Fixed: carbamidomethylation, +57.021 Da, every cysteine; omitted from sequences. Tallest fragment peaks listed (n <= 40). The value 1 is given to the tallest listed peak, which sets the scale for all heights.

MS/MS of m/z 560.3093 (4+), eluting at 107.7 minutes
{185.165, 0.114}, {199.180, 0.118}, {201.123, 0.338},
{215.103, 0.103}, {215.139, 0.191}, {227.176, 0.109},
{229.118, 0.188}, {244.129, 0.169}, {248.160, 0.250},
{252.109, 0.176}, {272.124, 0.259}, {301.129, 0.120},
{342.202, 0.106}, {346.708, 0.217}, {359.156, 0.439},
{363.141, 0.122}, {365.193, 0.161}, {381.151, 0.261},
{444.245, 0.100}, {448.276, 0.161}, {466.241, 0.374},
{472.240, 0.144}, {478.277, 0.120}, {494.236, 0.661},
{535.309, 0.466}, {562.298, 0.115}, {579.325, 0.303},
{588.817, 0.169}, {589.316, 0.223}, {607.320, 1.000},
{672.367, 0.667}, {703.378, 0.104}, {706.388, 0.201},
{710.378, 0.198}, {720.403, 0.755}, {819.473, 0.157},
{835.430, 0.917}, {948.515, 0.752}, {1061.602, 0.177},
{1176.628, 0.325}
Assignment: IENHLLVSGVDILYHSSLTK - 99%
Mods: none | Calculated monoisotopic mass: 2237.2056 Da | Error: +1.1 ppm | Matched intensity: 92% | Source protein: Thioredoxin reductase 1, cytoplasmic (LOC127358961, A0A8P4K6V0) | Residues: 245-264 | Species: Dicentrarchus labrax | Measured neutral mass: 2237.208 Da | Order not shown by the fragments: I1-H4, S8-V10, S17-L18, T19-K20
Fragment annotation:
  607.320 b5
  835.430 y7
  720.403 b6
  948.515 y8
  672.367 y6
  494.236 b4
  535.309 y5
  359.156 internal-SGVD
  466.241 a4
  201.123 internal-SL
  1176.628 y10
  579.325 a5
  381.151 internal-ENH
  272.124 internal-GVD
  248.160 y2
  589.316 b11++
  710.378 y13++
  215.139 a2
  229.118 internal-DI
  1061.602 y9
  252.109 internal-NH
  244.129 internal-VSG
  588.817 y10++
  365.193 internal-NHL
  448.276 y4
  819.473 b7
  363.141 internal-ENH-H2O
  478.277 internal-NHLL
  301.129 internal-YH
  199.180 internal-LL-CO
  227.176 internal-LL
  342.202 internal-DIL
  703.378 b6-NH3
  215.103 internal-VD

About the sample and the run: The sample was obtained from Dicentrarchus labrax. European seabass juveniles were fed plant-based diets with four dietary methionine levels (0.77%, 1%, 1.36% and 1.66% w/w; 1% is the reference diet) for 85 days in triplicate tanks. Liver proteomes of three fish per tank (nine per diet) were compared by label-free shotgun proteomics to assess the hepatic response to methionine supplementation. Sample details: material: liver; time: 85 days of feeding. Peptides were generated by digestion with trypsin. The instrument was Q Exactive.